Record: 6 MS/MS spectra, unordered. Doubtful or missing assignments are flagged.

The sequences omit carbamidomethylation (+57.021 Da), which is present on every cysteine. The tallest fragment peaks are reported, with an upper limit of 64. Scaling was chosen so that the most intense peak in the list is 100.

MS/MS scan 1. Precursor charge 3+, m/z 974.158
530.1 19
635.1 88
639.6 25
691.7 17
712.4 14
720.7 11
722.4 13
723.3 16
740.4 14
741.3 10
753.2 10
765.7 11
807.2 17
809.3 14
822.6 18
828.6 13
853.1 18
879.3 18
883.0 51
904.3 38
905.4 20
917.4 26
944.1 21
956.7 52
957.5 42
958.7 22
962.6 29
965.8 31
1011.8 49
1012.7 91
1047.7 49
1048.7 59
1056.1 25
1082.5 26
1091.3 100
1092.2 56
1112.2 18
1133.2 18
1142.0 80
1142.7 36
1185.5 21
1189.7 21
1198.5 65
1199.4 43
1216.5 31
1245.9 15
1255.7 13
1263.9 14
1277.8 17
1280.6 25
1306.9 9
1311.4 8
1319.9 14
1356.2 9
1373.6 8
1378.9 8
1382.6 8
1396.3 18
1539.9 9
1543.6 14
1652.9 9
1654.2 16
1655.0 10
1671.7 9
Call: GLLEILTSASEYDM[+15.9949]IPIRPGEEDTVR, good
Matched intensity: 36%
Bonds covered: 11 of 25
Precursor neutral mass: 2919.452 Da
Peak annotations:
530.1 19 ?
635.1 88 y11++
639.6 25 b6 or b12++
691.7 17 ?
712.4 14 ?
720.7 11 ?
722.4 13 b7-H2O
723.3 16 ?
740.4 14 b7
741.3 10 ?
753.2 10 ?
765.7 11 ?
807.2 17 ?
809.3 14 ?
822.6 18 y14++
828.6 13 ?
853.1 18 ?
879.3 18 ?
883.0 51 ?
904.3 38 y15++
905.4 20 ?
917.4 26 ?
944.1 21 ?
956.7 52 ?
957.5 42 ?
958.7 22 ?
962.6 29 ?
965.8 31 ?
1011.8 49 y17++
1012.7 91 ?
1047.7 49 y18++
1048.7 59 ?
1056.1 25 ?
1082.5 26 ?
1091.3 100 y19++
1092.2 56 ?
1112.2 18 ?
1133.2 18 ?
1142.0 80 y20++
1142.7 36 ?
1185.5 21 ?
1189.7 21 ?
1198.5 65 y21++
1199.4 43 ?
1216.5 31 b22++
1245.9 15 ?
1255.7 13 ?
1263.9 14 ?
1277.8 17 b12
1280.6 25 ?
1306.9 9 ?
1311.4 8 ?
1319.9 14 ?
1356.2 9 ?
1373.6 8 b25++
1378.9 8 ?
1382.6 8 ?
1396.3 18 ?
1539.9 9 b14
1543.6 14 ?
1652.9 9 b15
1654.2 16 ?
1655.0 10 ?
1671.7 9 ?

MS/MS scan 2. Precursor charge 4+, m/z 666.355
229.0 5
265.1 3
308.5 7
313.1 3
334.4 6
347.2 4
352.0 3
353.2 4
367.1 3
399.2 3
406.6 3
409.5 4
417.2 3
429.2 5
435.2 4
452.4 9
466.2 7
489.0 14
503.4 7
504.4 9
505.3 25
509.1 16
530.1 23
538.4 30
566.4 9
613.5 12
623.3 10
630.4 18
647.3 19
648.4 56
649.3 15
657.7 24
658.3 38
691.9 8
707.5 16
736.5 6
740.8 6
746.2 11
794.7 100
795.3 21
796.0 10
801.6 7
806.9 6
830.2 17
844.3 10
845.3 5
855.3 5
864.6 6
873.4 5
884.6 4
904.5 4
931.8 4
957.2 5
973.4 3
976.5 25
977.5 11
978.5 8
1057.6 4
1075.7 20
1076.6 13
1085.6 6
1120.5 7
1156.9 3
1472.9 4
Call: LDDGTTLFLVPPSDFLTDVLQVTR, good
Matched intensity: 35%
Bonds covered: 7 of 23
Precursor neutral mass: 2661.391 Da
Peak annotations:
229.0 5 b2
265.1 3 ?
308.5 7 ?
313.1 3 ?
334.4 6 ?
347.2 4 ?
352.0 3 ?
353.2 4 ?
367.1 3 ?
399.2 3 ?
406.6 3 ?
409.5 4 ?
417.2 3 ?
429.2 5 ?
435.2 4 ?
452.4 9 ?
466.2 7 y8++
489.0 14 b9++
503.4 7 y4
504.4 9 ?
505.3 25 ?
509.1 16 ?
530.1 23 ?
538.4 30 b10++
566.4 9 ?
613.5 12 ?
623.3 10 ?
630.4 18 ?
647.3 19 ?
648.4 56 ?
649.3 15 ?
657.7 24 ?
658.3 38 ?
691.9 8 ?
707.5 16 ?
736.5 6 b14++
740.8 6 ?
746.2 11 y13++
794.7 100 y14++
795.3 21 ?
796.0 10 ?
801.6 7 ?
806.9 6 ?
830.2 17 ?
844.3 10 y15++
845.3 5 ?
855.3 5 ?
864.6 6 ?
873.4 5 ?
884.6 4 ?
904.5 4 ?
931.8 4 ?
957.2 5 ?
973.4 3 ?
976.5 25 b9
977.5 11 b9 13C
978.5 8 ?
1057.6 4 b10-H2O
1075.7 20 b10
1076.6 13 b10 13C
1085.6 6 ?
1120.5 7 ?
1156.9 3 ?
1472.9 4 ?

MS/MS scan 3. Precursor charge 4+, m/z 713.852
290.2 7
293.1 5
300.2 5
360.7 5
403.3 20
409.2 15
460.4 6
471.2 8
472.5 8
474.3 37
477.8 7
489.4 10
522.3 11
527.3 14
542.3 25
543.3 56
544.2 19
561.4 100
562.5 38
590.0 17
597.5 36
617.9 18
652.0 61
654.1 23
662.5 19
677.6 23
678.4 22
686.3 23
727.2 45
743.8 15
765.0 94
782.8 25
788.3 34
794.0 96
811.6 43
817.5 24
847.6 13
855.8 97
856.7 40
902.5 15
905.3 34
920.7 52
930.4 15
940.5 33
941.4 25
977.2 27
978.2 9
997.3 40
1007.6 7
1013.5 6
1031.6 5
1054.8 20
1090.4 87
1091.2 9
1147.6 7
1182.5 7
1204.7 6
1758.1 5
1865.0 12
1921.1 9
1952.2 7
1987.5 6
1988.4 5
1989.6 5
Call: RPPGYAFLEFDDERDALDAISALDR, firm
Matched intensity: 49%
Bonds covered: 13 of 24
Precursor neutral mass: 2851.379 Da
Peak annotations:
290.2 7 y2
293.1 5 ?
300.2 5 ?
360.7 5 ?
403.3 20 y3
409.2 15 ?
460.4 6 ?
471.2 8 ?
472.5 8 ?
474.3 37 y4
477.8 7 ?
489.4 10 ?
522.3 11 ?
527.3 14 ?
542.3 25 ?
543.3 56 y5-H2O or a5
544.2 19 ?
561.4 100 y5
562.5 38 y5 13C
590.0 17 b10++
597.5 36 ?
617.9 18 ?
652.0 61 ?
654.1 23 ?
662.5 19 ?
677.6 23 ?
678.4 22 ?
686.3 23 ?
727.2 45 b19+++
743.8 15 ?
765.0 94 b20+++
782.8 25 ?
788.3 34 ?
794.0 96 b21+++
811.6 43 ?
817.5 24 b22+++
847.6 13 b14++
855.8 97 ?
856.7 40 ?
902.5 15 b8
905.3 34 b15++
920.7 52 ?
930.4 15 ?
940.5 33 b16++
941.4 25 ?
977.2 27 ?
978.2 9 ?
997.3 40 b17++
1007.6 7 ?
1013.5 6 b9-H2O
1031.6 5 b9
1054.8 20 b18++
1090.4 87 b19++
1091.2 9 ?
1147.6 7 ?
1182.5 7 ?
1204.7 6 ?
1758.1 5 ?
1865.0 12 ?
1921.1 9 ?
1952.2 7 ?
1987.5 6 ?
1988.4 5 ?
1989.6 5 ?

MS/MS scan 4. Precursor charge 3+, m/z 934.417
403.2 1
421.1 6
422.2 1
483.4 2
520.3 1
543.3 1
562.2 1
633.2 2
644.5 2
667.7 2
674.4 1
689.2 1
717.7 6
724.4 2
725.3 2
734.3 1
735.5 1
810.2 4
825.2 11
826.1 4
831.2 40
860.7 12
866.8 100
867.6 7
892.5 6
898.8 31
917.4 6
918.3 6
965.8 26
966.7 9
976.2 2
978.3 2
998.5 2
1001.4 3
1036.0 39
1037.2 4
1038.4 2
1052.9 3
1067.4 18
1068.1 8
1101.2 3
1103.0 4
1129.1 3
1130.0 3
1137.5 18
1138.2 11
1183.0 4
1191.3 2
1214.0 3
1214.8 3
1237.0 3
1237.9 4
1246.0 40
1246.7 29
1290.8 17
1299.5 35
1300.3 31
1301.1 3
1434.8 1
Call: no reliable match
Precursor neutral mass: 2800.229 Da

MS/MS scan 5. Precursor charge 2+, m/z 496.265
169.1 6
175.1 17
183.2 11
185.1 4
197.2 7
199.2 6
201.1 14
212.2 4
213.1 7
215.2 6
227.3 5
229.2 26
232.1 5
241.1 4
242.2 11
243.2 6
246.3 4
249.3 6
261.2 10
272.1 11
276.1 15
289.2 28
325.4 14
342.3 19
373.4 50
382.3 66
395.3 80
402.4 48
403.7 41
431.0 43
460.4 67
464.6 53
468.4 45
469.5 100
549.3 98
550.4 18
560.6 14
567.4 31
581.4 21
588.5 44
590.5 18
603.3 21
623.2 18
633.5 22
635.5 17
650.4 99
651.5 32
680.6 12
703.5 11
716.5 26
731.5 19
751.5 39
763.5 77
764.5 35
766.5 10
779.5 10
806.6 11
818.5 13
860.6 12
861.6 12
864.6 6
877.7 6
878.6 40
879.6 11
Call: IDLTM[+15.9949]LNR, good
Matched intensity: 40%
Bonds covered: 7 of 7
Precursor neutral mass: 990.515 Da
Peak annotations:
169.1 6 ?
175.1 17 y1
183.2 11 ?
185.1 4 ?
197.2 7 ?
199.2 6 ?
201.1 14 a2
212.2 4 b2-NH3
213.1 7 ?
215.2 6 ?
227.3 5 ?
229.2 26 b2
232.1 5 ?
241.1 4 ?
242.2 11 ?
243.2 6 ?
246.3 4 ?
249.3 6 ?
261.2 10 ?
272.1 11 ?
276.1 15 ?
289.2 28 y2
325.4 14 ?
342.3 19 b3
373.4 50 ?
382.3 66 y6++
395.3 80 ?
402.4 48 y3
403.7 41 ?
431.0 43 ?
460.4 67 ?
464.6 53 ?
468.4 45 ?
469.5 100 ?
549.3 98 y4
550.4 18 y4 13C
560.6 14 ?
567.4 31 ?
581.4 21 ?
588.5 44 ?
590.5 18 b5
603.3 21 ?
623.2 18 ?
633.5 22 ?
635.5 17 ?
650.4 99 y5
651.5 32 y5 13C
680.6 12 ?
703.5 11 b6
716.5 26 ?
731.5 19 ?
751.5 39 ?
763.5 77 y6
764.5 35 y6 13C
766.5 10 ?
779.5 10 ?
806.6 11 ?
818.5 13 ?
860.6 12 ?
861.6 12 ?
864.6 6 ?
877.7 6 ?
878.6 40 y7
879.6 11 y7 13C

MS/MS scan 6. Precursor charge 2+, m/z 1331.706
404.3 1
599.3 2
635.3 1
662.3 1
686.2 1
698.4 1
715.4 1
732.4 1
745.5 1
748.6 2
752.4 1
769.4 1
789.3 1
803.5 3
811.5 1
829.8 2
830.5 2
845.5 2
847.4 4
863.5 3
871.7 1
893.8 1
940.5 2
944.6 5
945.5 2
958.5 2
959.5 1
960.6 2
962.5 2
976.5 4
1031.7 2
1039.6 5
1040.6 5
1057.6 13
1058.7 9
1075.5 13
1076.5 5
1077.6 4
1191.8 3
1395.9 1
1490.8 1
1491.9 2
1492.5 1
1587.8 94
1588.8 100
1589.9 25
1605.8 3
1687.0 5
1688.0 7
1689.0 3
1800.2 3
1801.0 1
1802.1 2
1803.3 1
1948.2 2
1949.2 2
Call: LDDGTTLFLVPPSDFLTDVLQVTR, good
Matched intensity: 71%
Bonds covered: 5 of 23
Precursor neutral mass: 2661.397 Da
Peak annotations:
404.3 1 ?
599.3 2 y5-NH3
635.3 1 ?
662.3 1 ?
686.2 1 ?
698.4 1 ?
715.4 1 ?
732.4 1 ?
745.5 1 ?
748.6 2 ?
752.4 1 ?
769.4 1 ?
789.3 1 ?
803.5 3 ?
811.5 1 ?
829.8 2 ?
830.5 2 y7
845.5 2 ?
847.4 4 ?
863.5 3 b8
871.7 1 ?
893.8 1 ?
940.5 2 ?
944.6 5 ?
945.5 2 ?
958.5 2 ?
959.5 1 ?
960.6 2 ?
962.5 2 ?
976.5 4 b9
1031.7 2 ?
1039.6 5 ?
1040.6 5 ?
1057.6 13 b10-H2O
1058.7 9 b10-H2O 13C
1075.5 13 b10
1076.5 5 b10 13C
1077.6 4 ?
1191.8 3 y10
1395.9 1 ?
1490.8 1 ?
1491.9 2 ?
1492.5 1 ?
1587.8 94 y14
1588.8 100 y14 13C
1589.9 25 ?
1605.8 3 ?
1687.0 5 y15
1688.0 7 y15 13C
1689.0 3 ?
1800.2 3 y16
1801.0 1 ?
1802.1 2 ?
1803.3 1 ?
1948.2 2 ?
1949.2 2 ?

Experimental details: organism=Arabidopsis thaliana. The protease here was trypsin. Spectra from LTQ Orbitrap Velos. MS2 resolution: low (0.5 m/z tolerance).